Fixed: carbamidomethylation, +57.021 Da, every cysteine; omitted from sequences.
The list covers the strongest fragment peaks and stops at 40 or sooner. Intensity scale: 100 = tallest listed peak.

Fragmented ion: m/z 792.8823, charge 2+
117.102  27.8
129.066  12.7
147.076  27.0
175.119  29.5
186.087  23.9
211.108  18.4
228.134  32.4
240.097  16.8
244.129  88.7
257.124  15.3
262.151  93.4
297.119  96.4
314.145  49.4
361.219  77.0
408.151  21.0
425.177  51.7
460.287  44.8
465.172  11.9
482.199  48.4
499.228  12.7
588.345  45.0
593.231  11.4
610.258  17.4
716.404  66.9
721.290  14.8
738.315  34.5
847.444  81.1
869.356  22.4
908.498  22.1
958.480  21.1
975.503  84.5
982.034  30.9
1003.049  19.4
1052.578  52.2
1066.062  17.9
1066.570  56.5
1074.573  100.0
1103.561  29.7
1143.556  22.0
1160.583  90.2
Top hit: VEM[+15.9949]SFQTEEIISR
Estimated probability: 0.60
Alternatives: none
Precursor neutral mass: 1583.750 Da
Explained peaks: 175.119 y1, 211.108 b2-18, 262.151 y2, 610.258 b5, 721.290 b6-17, 738.315 b6, 847.444 y7, 958.480 y8-17, 975.503 y8

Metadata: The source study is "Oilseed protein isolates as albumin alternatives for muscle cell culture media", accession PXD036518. Experimental condition: organism: Brassica napus; material: rapeseed protein isolate; extract: alkaline extraction, acid precipitation, soluble at pH 7.2, ultrafiltration 3 kDa. The digestion used trypsin. Instrument: Orbitrap Exploris 480 (fragmentation by HCD).